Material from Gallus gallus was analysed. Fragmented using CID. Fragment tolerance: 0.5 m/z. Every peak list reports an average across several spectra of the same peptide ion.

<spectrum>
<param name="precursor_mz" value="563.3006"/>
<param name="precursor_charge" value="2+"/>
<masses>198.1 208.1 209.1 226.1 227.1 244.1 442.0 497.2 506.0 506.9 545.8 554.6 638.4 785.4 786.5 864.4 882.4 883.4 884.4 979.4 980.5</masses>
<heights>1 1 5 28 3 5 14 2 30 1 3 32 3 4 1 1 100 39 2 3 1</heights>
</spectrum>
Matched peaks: y6 at 638.4; y7 +F at 785.4; y8 +P at 882.4; y8^2 at 442.0; y9^2 +K at 506.0; b2 +DK at 244.1; b9 at 979.4; y8-18 at 864.4; b2-18 at 226.1; p-18^2 at 554.6; y7+i at 786.5; y8+i at 883.4; b9+i at 980.5
Proposed peptide: DKPFASGYLK
Chance of being right: 0.99
Mods: none; Molecular formula: C53H80N12O15; Calculated monoisotopic mass: 1124.5866 Da; Bond coverage: 5 of 9; From protein: Vitellogenin-1 (VTG1, P87498); Protein positions: 723-732; Order not shown by the fragments: A5-L9